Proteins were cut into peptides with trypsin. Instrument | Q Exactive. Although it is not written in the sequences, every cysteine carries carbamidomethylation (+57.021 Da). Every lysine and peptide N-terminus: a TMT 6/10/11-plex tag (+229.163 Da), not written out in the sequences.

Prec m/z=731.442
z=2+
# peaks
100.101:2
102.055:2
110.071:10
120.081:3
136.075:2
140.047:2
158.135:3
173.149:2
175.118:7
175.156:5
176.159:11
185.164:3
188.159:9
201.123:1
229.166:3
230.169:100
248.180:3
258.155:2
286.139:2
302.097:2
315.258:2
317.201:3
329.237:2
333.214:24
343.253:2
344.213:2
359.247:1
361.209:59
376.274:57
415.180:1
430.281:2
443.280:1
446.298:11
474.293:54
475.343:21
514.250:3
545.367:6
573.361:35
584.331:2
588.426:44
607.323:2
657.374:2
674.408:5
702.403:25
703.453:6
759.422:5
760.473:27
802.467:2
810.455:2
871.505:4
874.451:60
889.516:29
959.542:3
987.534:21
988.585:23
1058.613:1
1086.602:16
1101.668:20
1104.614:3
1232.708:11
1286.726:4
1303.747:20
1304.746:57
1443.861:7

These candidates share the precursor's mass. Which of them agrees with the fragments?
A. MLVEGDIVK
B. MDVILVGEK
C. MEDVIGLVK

The answer is A.

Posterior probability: 99%
Fragment annotation: 376.274 (y1 +K), 475.343 (y2 +V), 588.426 (y3 +I), 703.453 (y4 +D), 760.473 (y5 +G), 889.516 (y6 +E), 988.585 (y7 +V), 1101.668 (y8 +L), 361.209 (b1 +M), 474.293 (b2 +L), 573.361 (b3 +V), 702.403 (b4 +E), 759.422 (b5 +G), 874.451 (b6 +D), 987.534 (b7 +I), 1086.602 (b8 +V), 359.247 (y1-17), 871.505 (y6-18), 333.214 (a1), 446.298 (a2), 545.367 (a3), 674.408 (a4), 959.542 (a7), 1058.613 (a8), 286.139 (internal VEG), 302.097 (internal EGD), 415.180 (internal EGDI), 102.055 (immonium E), 230.169 (cleaved tag)